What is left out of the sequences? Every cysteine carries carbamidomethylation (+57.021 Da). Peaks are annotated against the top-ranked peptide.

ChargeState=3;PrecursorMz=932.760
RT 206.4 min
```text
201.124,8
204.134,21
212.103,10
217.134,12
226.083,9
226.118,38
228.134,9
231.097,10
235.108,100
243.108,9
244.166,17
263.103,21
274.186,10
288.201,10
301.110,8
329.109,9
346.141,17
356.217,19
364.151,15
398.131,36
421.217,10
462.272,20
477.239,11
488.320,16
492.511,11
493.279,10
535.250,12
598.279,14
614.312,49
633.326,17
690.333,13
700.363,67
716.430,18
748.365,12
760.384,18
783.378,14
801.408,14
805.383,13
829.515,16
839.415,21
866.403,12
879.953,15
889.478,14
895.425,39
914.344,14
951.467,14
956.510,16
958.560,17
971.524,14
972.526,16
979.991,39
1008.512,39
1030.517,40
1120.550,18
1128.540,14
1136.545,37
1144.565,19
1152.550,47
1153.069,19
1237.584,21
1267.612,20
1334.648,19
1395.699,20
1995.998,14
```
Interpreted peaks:
204.134: y(2) +GK
477.239: y(5) +TGD
633.326: y(6) +R
748.365: y(7) +D
895.425: y(8) +F
1008.512: y(9) +L
879.953: y(15)++
979.991: y(17)++ +AE
1030.517: y(18)++ +T
1152.550: y(20)++ +DQ[+0.9840]
1267.612: y(22)++ +TE
263.103: b(2) +DF
364.151: b(3) +T
346.141: b(3)-H2O
235.108: a(2)
What it could be:
#1 DFTEDQ[+0.9840]TAEFKEAFQLFDRTGDGK | 0.99
Modifications: deamidation on Q6
Chemical formula: C123H178N30O45
Theoretical neutral mass: 2795.2562 Da
Intensity explained: 35%
Bond coverage: 12 of 23
Protein: Myosin light polypeptide 6 (MYL6, P60660)
Order taken from the database: D1-F2, D5-Q6, A8-E9, F10-Q15, T20-D22, G23-K24

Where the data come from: The sample derives from Homo sapiens. Fragmentation mode: HCD.